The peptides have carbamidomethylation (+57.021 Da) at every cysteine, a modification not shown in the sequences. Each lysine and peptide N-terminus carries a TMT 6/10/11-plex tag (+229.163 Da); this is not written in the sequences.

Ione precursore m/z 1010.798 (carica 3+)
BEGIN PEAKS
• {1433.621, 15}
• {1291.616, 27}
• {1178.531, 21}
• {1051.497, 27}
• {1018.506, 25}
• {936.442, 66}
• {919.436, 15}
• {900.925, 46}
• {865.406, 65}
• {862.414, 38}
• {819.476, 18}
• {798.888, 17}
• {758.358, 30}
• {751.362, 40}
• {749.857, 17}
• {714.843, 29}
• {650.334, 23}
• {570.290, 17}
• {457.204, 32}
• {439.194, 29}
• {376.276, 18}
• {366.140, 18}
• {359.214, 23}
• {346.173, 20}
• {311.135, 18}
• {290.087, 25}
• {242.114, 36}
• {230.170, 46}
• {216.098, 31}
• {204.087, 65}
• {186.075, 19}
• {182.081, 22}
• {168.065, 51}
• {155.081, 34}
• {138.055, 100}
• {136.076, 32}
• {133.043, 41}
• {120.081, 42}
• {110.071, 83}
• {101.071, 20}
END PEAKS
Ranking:
- EFGSPDGVCLHSVDAAFTCPGSSQLY, 0.99
Chemical formula: C129[13C]4H197N32[15N]O44S2
Theoretical neutral mass: 3029.3738 Da
Protein: Hemopexin (HPX, Q3SZV7)
Measured neutral mass: 3029.372 Da
Cleavage: one end was not made by the enzyme
Residues the ladder does not order: F2-S4, P5-D6, V13-D14, F17-C19, P20-L25
Fragment ions: 101.071: Imm-Q; 110.071: Imm-H; 120.081: Imm-F; 133.043: Imm-C(cam); 136.076: Imm-Y; 155.081: int(PG); 182.081: y1; 216.098: int(SQ); 230.170: cleaved tag; 242.114: int(GSP); 359.214: b1; 439.194: int(HSVD); 457.204: int(PGSSQ); 570.290: int(PGSSQL); 650.334: b4; 714.843: b11(2+); 751.362: y7; 758.358: b12(2+); 798.888: b13-H2O(2+); 862.414: b6; 865.406: b14(2+); 900.925: b15(2+); 919.436: b7; 936.442: b16(2+); 1018.506: b8; 1051.497: b18-H2O(2+); 1178.531: b9; 1291.616: b10

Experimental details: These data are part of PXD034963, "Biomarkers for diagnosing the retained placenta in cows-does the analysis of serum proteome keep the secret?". The specimen is from Bos taurus. Experimental condition: material: serum; time: 12-24 h after calving; mixed groups: retained placenta and physiologic puerperium samples plus pooled internal standard. Cleaved with trypsin. The experiment used Q Exactive as its mass spectrometer.